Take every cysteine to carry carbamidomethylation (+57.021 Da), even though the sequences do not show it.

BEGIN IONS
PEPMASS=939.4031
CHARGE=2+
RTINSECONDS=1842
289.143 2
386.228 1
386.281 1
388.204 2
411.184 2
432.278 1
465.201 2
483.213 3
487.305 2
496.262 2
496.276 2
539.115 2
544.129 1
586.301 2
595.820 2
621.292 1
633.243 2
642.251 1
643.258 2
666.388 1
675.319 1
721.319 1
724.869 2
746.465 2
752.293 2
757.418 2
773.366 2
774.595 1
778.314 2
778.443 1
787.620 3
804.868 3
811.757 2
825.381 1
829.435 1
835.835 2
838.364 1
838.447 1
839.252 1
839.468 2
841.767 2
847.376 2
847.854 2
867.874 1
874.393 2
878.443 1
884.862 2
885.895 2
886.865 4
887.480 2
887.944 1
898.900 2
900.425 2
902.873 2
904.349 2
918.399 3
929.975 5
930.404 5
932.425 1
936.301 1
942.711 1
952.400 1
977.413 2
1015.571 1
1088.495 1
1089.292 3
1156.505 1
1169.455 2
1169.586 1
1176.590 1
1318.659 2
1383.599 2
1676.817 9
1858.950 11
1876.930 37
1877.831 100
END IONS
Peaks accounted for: 496.262 y(3) +WYK, 825.381 y(6) +DDV, 1156.505 y(9) +DDT, 621.292 b(5), 952.400 b(8) +TDD, 642.251 b(11)++ +TDD, 838.364 y(13)-NH3++, 633.243 b(11)-H2O++, 930.404 prec-H2O++, 1877.831 prec
Leading candidate: ANFCKTDDTDDVWYK, 90%
PTMs: only the fixed ones
Formula: C82H116N20O29S
Monoisotopic mass: 1876.7938 Da
Explained intensity: 40%
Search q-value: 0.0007
Residues whose order the peaks leave open: A1-K5, W13-K15

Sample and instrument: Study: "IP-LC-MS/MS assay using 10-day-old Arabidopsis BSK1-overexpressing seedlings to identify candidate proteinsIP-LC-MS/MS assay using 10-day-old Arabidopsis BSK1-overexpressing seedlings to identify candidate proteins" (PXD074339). This one is from Arabidopsis thaliana. Sample conditions: material: seedlings; time: 10 days; extract: anti-GFP immunoprecipitation. Protease for the digest: trypsin. Acquisition: CID on timsTOF Pro.